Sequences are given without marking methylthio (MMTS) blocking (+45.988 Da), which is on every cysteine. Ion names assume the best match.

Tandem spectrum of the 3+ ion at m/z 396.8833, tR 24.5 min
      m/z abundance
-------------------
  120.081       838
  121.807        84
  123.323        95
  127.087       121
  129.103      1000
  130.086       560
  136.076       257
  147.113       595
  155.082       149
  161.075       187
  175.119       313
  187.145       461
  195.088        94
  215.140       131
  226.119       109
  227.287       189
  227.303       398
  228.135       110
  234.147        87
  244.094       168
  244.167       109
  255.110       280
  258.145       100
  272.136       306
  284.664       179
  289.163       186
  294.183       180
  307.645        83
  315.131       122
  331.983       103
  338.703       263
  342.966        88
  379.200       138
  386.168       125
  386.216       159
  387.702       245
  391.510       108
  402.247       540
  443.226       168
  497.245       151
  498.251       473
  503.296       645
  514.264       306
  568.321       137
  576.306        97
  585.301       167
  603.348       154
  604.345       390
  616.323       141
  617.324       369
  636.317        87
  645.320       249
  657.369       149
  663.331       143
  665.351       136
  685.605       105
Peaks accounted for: 175.119 y1, 289.163 y2, 402.247 y3, 503.296 y4, 604.345 y5, 443.226 b4, 514.264 b5, 585.301 b6, 272.136 y2-NH3, 657.369 y6-H2O, 226.119 b2-NH3, 315.131 internal-NEA, 386.168 internal-NEAA
Peptide candidates:
1. KNEAAATTLNR - secure, 99%
Monoisotopic mass: 1187.6258 Da
Matched intensity: 26%
Backbone bonds with an ion: 7 of 10
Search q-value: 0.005
Order taken from the database: K1-A4

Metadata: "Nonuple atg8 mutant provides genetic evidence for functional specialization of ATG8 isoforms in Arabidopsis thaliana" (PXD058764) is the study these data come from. The material is from Arabidopsis thaliana. Recorded for this sample: strain: Col-0; material: seedlings, 7-day-old; extract: streptavidin pull-down of biotinylated proteins, on-bead trypsin digest. The proteins underwent trypsin digestion. Fragmentation by HCD; spectra measured on Orbitrap Exploris 480.